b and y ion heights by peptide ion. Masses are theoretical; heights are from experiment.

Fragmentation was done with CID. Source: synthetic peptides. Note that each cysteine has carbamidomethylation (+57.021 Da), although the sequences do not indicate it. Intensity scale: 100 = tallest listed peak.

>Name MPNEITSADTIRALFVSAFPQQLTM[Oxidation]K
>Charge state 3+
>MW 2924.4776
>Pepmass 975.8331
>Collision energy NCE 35
mz	RelativeIntensity	annotation
861.45	100	y7
1171.11	89	y21^2
1008.52	57	y8
1166.59	44	y10
959.41	39	b9
1033.02	30	b19^2
1227.66	28	y22^2
880.46	24	b16^2
1349.20	23	y24^2
1079.56	21	y9
1120.59	21	y20^2
1265.66	21	y11
1266.15	20	b23^2
830.92	18	b15^2
923.97	18	b17^2
585.27	13	b5
757.39	13	b14^2
1209.61	12	b22^2
1412.72	12	y12
1292.18	11	y23^2
1041.56	10	y18^2
1316.68	10	b24^2
472.19	8	b4
844.39	8	b8
700.85	7	b13^2
773.35	7	b7
876.98	7	y15^2
1077.07	7	y19^2
1081.55	7	b20^2
431.23	6	y7^2
1329.65	6	b12
395.20	5	y3
504.76	5	y8^2
665.33	5	b12^2
764.40	5	y6
798.93	5	y14^2
933.52	5	y16^2
984.04	5	y17^2
1397.73	5	y25^2
1513.77	5	b14
508.28	4	y4
583.80	4	y10^2
636.34	4	y5
686.32	4	b6
763.41	4	y13^2
1145.58	4	b21^2
1390.19	4	b25^2
1596.85	3	y14
1759.90	3	b16
343.14	2	b3
706.87	2	y12^2
1060.46	2	b10
1173.55	2	b11
1400.68	2	b13

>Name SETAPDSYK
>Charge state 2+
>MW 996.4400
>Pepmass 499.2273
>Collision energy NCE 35
mz	RelativeIntensity	annotation
781.37	100	y7
609.29	59	y5
217.08	48	b2
680.33	26	y6
318.13	11	b3
389.17	9	b4
305.15	4	y5^2
391.19	4	y7^2
397.21	4	y3

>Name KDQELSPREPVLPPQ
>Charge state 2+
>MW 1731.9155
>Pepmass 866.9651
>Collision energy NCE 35
mz	RelativeIntensity	annotation
1392.75	100	b12
341.18	59	y3
745.40	27	y13^2
1032.58	21	y9
793.93	20	b14^2
1119.62	14	y10
1279.66	11	b11
696.88	9	b12^2
701.35	8	b6
650.39	7	y6
1083.54	7	b9
1232.70	6	y11
454.27	4	y4
614.31	4	b5
779.43	4	y7
802.92	4	y14^2
1489.80	4	y13
244.13	2	y2
640.34	2	b11^2
935.53	2	y8
954.50	2	b8
1361.74	2	y12
501.23	1	b4
681.37	1	y12^2
798.40	1	b7
1604.83	1	y14

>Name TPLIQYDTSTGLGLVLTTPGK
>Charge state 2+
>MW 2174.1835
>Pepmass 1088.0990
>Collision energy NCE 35
mz	RelativeIntensity	annotation
1055.65	100	y11
885.54	50	y9
998.62	44	y10
1459.80	39	y15
1243.73	38	y13
1622.86	34	y16
616.37	33	y6
1344.77	31	y14
1156.69	27	y12
1559.83	25	b15
1750.92	25	y17
831.42	22	b7
1290.66	22	b12
1460.76	20	b14
1672.92	20	b16
828.52	17	y8
1037.58	17	y20^2
1347.68	17	b13
503.28	16	y5
715.43	16	y7
932.47	16	b8
402.23	14	y4
1019.50	14	b9
716.40	12	b6
553.33	11	b5
875.96	11	y17^2
425.28	9	b4
1864.01	9	y18
1875.01	9	b18
730.40	8	y15^2
1773.96	8	b17
672.89	6	y14^2
1177.57	6	b11
312.19	5	b3
528.33	5	y11^2
578.85	5	y12^2
622.37	5	y13^2
811.94	5	y16^2
499.82	3	y10^2
1120.55	3	b10

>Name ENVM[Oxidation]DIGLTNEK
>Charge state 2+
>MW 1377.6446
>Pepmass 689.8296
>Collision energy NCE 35
mz	RelativeIntensity	annotation
661.35	100	y6
491.25	31	y4
889.46	26	y8
1036.50	13	y9
774.44	12	y7
718.31	10	b6
390.20	8	y3
604.33	8	y5
568.29	6	y10^2
775.33	6	b7
888.41	5	b8
1135.57	5	y10
518.75	4	y9^2
605.22	4	b5
244.09	2	b2
276.16	2	y2
490.20	2	b4
989.46	2	b9
343.16	1	b3
1232.55	1	b11

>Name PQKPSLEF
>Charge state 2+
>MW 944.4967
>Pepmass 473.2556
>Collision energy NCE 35
mz	RelativeIntensity	annotation
390.72	100	b7^2
720.39	51	y6
226.12	34	b2
592.30	28	y5
651.38	27	b6
780.43	25	b7
354.21	20	b3
166.09	15	y1
848.45	11	y7
295.13	5	y2
326.19	5	b6^2
538.30	3	b5
408.21	2	y3
424.73	2	y7^2
451.27	2	b4
360.70	1	y6^2
495.24	1	y4

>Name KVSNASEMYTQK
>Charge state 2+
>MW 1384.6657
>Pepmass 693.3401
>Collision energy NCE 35
mz	RelativeIntensity	annotation
1158.51	100	y10
886.40	51	y7
1257.58	41	y11
670.32	26	y5
957.43	24	y8
1010.46	21	b9
1239.57	18	b11
539.28	15	y4
847.40	15	b8
1071.48	15	y9
1111.51	15	b10
376.22	14	y3
799.37	13	y6
716.36	11	b7
500.28	6	b5
228.17	5	b2
275.17	3	y2
315.20	3	b3
556.26	3	b10^2
587.31	3	b6
620.29	3	b11^2
429.25	2	b4
629.29	2	y11^2

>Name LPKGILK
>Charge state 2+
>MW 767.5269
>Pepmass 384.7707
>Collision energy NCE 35
mz	RelativeIntensity	annotation
328.23	100	y6^2
655.45	51	y6
279.70	36	y5^2
622.43	36	b6
558.40	35	y5
430.30	19	y4
211.14	13	b2
147.11	12	y1
509.34	9	b5
339.24	6	b3
260.20	5	y2
396.26	1	b4

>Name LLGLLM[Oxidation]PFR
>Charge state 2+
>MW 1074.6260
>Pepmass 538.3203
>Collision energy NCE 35
mz	RelativeIntensity	annotation
849.47	100	y7
679.36	65	y5
510.36	60	b5
566.28	41	y4
419.24	40	y3
481.78	31	y8^2
657.40	24	b6
425.24	23	y7^2
227.18	22	b2
397.28	22	b4
284.20	19	b3
792.44	6	y6
175.12	5	y1
901.52	5	b8
340.18	4	y5^2
962.55	2	y8
396.73	1	y6^2

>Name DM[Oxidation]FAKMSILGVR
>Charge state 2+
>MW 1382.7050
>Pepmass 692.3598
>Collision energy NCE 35
mz	RelativeIntensity	annotation
775.45	100	y7
634.85	94	y11^2
903.54	67	y8
644.41	61	y6
561.33	44	y10^2
557.38	39	y5
974.58	39	y9
410.14	28	b3
444.29	22	y4
263.07	17	b2
481.18	17	b4
1121.65	17	y10
331.21	11	y3
740.31	11	b6
452.28	6	y8^2
1209.60	6	b11